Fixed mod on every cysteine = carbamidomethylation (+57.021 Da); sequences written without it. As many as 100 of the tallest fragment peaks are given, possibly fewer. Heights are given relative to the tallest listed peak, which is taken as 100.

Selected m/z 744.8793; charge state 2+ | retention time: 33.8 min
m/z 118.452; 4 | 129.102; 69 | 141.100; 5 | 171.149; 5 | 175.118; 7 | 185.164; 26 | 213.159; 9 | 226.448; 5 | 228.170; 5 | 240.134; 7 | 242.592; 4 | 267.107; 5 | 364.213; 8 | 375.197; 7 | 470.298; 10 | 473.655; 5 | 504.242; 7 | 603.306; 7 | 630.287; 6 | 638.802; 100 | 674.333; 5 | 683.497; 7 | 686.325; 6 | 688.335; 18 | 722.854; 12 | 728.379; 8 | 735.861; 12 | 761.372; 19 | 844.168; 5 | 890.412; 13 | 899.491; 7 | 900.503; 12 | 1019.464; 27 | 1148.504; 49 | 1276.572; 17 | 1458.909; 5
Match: IVKEEESAVEAER [firm]
PTMs: none; Calculated mass: 1487.7468 Da; Precursor mass error: -1.8 ppm; Explained intensity: 63%; Bond coverage: 10 of 12; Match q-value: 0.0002; Taxon: Marchantia polymorpha
Ions assigned: y1 = 175.118 | a2 = 185.164 | b2 = 213.159 | internal VK = 228.170 | y3 = 375.197 | b4 = 470.298 | y4 = 504.242 | y5 = 603.306 | y11-NH3++ = 630.287 | y11++ = 638.802 | y12++ = 688.335 | b6 = 728.379 | precursor-H2O++ = 735.861 | y7 = 761.372 | y8 = 890.412 | y9 = 1019.464 | y10 = 1148.504

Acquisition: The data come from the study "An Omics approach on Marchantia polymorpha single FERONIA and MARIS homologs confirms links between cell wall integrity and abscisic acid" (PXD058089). Source organism: Marchantia polymorpha. Sample details: run type: fraction series; material: thallus with rhizoids; pooled conditions: Tak-1, Tak-2, Mpfer-1, Mpmri-1; extract: strong cation exchange fractionation; fraction: SCX fraction 7. The digest was prepared with trypsin. Run on Q Exactive Plus, fragmented with HCD.